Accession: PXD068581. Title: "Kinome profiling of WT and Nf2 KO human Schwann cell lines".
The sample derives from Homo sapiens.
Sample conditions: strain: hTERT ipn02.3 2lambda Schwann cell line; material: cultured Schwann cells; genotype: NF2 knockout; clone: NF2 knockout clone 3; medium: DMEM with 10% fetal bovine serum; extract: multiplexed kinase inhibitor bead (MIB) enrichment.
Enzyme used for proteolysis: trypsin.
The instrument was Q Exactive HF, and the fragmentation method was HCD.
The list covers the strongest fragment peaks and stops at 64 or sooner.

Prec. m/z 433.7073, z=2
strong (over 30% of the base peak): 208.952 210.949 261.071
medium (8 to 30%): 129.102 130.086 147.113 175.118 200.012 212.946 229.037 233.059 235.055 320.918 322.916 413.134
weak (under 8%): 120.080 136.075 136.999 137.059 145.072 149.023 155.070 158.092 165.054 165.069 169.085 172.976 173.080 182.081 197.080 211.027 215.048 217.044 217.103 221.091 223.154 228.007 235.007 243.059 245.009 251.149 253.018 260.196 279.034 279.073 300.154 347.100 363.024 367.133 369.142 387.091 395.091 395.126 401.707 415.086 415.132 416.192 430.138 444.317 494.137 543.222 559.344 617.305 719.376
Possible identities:
1) M(ox)C(cam)DALIK	probable, 90%
Formula: C35H63N9O12S2
Calculated monoisotopic mass: 865.4038 Da
Precursor mass error: -4.3 ppm
Explained intensity: 11%
From protein: Importin-5 (IPO5, O00410)
Protein's organism: Homo sapiens
Observed mass: 865.400 Da
Cleavage: one end was not made by the enzyme
Residues whose order the peaks leave open: none
Explained peaks:
  129.102 y1-H2O+
  130.086 y1-NH3+
  147.113 y1+
  260.196 y2+
  401.707 precursor-CH4SO++
  430.138 b4-CH4SO+
  444.317 y4+
  494.137 b4+
  543.222 b5-CH4SO+
  559.344 y5+
  719.376 y6+